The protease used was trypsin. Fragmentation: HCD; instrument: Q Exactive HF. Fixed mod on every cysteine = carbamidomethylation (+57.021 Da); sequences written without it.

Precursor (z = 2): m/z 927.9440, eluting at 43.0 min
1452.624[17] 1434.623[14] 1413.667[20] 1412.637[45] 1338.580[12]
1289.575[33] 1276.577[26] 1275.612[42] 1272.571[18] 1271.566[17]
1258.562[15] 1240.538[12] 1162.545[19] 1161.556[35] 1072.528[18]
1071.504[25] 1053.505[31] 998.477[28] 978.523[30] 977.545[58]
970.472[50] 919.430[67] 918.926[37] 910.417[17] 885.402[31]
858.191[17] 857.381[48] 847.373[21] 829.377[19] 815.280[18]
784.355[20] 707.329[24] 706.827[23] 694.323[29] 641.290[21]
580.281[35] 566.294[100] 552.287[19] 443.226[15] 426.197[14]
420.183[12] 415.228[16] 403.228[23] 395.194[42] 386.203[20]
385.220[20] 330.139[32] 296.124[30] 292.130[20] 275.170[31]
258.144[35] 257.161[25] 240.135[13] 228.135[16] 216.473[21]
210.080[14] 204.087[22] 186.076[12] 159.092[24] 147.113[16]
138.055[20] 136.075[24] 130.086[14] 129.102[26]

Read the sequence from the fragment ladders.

The neutral mass calculated from the precursor m/z 927.9440 and charge 2+ is 1853.873 Da.

y fragments, read from the C-terminus, starting with one water and one proton (19.018):
y1 147.113: +128.095 = K
y2 275.170: +128.057 = Q
y3 403.228: +128.058 = Q
y4 566.294: +163.066 = Y
y? 784.355: +218.061 = a gap, perhaps A + M(+15.99), or M + S
y? 885.402: +101.047 = T
y? 998.477: +113.075 = L/I
y? 1161.556: +163.079 = Y
y? 1275.612: +114.056 = N
Last y ion to MH+: 579.27 = a gap (residues unknown)

The b series is read from the N-terminus and starts from a proton (1.007):
b? 330.139: +329.132 = a gap (residues unknown)
b? 443.226: +113.087 = L/I
b? 580.281: +137.055 = H
b? 694.323: +114.042 = N
b? 857.381: +163.058 = Y
b? 970.472: +113.091 = L/I
b? 1071.504: +101.032 = T
b? 1289.575: +218.071 = a gap, perhaps A + M(+15.99), or M + S
b? 1452.624: +163.049 = Y
End of the b ladder to MH+ - H2O: 384.25 = a gap (residues unknown)

Partial sequence: <329.132>LHNYLT<218.071>YQQK. Leu and Ile weigh the same, so both are written L.

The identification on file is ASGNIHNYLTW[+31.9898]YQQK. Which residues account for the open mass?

329.132: ASGN, 329.134 by calculation
218.071: W[+31.9898], 218.069 by calculation
Whole peptide: calculated 1853.870 Da, measured 1853.873.

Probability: 90%
Peak annotations:
y1 +K 147.113
y2 +Q 275.170
y3 +Q 403.228
y4 +Y 566.294
y5 +W[+31.9898] 784.355
y6 +T 885.402
y7 +L 998.477
y8 +Y 1161.556
y9 +N 1275.612
y10 +H 1412.637
y10^2 706.827
b4 330.139
b5 +I 443.226
b6 +H 580.281
b7 +N 694.323
b8 +Y 857.381
b9 +L 970.472
b10 +T 1071.504
b11 +W[+31.9898] 1289.575
b12 +Y 1452.624
y1-H2O 129.102
y1-NH3 130.086
y2-H2O 257.161
y2-NH3 258.144
y3-H2O 385.220
y3-NH3 386.203
y9-NH3 1258.562
b5-NH3 426.197
b8-H2O^2 420.183
b10-H2O 1053.505
b11-H2O 1271.566
b11-NH3 1272.571
b12-H2O 1434.623
a5 415.228
a6 552.287
parent-H2O^2 918.926
parent-NH3^2 919.430
internal-NI 228.135
internal-YQ 292.130
Imm-Y 136.075
Imm-W 159.092
y10^2 M+1 707.329